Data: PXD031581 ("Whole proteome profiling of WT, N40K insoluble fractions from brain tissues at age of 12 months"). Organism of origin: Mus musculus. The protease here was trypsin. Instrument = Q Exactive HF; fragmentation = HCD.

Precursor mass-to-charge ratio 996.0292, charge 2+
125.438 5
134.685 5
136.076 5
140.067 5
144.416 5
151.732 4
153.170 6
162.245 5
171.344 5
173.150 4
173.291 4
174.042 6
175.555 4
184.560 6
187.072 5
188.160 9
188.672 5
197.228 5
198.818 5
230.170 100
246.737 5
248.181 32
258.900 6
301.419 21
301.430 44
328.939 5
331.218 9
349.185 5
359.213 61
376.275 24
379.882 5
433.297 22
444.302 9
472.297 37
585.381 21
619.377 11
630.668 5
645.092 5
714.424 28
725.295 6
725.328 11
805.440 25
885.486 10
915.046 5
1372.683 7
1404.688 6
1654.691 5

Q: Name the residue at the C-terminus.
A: Lysine, K.

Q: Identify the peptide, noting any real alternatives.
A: [+229.1629]-ELLENGVSDGEWGK[+229.1629]
Confidence: near certain

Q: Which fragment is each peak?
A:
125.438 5 ?
134.685 5 ?
136.076 5 ?
140.067 5 ?
144.416 5 ?
151.732 4 ?
153.170 6 ?
162.245 5 ?
171.344 5 ?
173.150 4 ?
173.291 4 ?
174.042 6 ?
175.555 4 ?
184.560 6 ?
187.072 5 int. GE
188.160 9 ?
188.672 5 ?
197.228 5 ?
198.818 5 ?
230.170 100 whole tag
246.737 5 ?
248.181 32 ?
258.900 6 ?
301.419 21 ?
301.430 44 ?
328.939 5 ?
331.218 9 a1
349.185 5 ?
359.213 61 b1
376.275 24 y1
379.882 5 ?
433.297 22 y2
444.302 9 a2
472.297 37 b2
585.381 21 b3
619.377 11 y3
630.668 5 ?
645.092 5 ?
714.424 28 b4
725.295 6 ?
725.328 11 ?
805.440 25 y5
885.486 10 b6
915.046 5 ?
1372.683 7 b11
1404.688 6 ?
1654.691 5 ?

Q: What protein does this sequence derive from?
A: SH2 domain-containing protein 3C (Sh2d3c, Q9QZS8), residues 521 to 534.

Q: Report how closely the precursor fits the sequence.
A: We calculate m/z 996.0279, so the error is +1.3 ppm.

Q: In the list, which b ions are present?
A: b1, b2, b3, b4, b6 and b11.